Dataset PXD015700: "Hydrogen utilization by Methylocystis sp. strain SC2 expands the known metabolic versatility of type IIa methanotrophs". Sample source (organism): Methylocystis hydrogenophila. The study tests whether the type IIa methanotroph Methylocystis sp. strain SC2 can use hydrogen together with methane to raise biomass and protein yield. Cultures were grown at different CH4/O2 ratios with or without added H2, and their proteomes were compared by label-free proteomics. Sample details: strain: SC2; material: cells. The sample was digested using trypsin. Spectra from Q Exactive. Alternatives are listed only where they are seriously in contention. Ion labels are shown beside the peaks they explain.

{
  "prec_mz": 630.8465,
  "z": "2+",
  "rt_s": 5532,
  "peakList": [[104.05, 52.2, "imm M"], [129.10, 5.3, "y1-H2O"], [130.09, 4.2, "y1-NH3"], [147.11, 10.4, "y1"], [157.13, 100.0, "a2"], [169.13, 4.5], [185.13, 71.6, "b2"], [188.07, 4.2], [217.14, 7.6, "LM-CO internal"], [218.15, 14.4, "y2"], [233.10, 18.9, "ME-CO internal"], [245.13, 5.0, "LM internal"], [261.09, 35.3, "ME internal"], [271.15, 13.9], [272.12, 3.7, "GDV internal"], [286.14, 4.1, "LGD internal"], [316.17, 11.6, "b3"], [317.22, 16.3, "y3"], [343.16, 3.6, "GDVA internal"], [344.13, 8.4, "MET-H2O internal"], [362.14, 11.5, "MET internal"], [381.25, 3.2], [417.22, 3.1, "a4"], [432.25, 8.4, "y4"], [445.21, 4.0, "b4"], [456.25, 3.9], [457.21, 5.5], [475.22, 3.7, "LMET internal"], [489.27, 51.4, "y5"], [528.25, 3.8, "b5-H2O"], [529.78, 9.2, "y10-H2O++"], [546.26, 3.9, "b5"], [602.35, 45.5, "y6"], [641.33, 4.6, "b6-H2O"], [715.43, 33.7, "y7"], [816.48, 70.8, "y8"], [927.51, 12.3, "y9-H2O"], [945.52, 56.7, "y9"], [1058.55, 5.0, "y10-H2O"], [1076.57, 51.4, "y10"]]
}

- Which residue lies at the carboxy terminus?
  K, lysine.

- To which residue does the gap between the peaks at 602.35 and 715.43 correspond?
  The observed gap, 113.08, agrees with the residue mass of leucine or isoleucine (L/I), 113.08.

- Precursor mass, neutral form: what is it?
  Using (m/z − 1.00728) × 2, the mass is 1259.678 Da.

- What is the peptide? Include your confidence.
  ALMETLLGDVAK
Posterior probability: 99%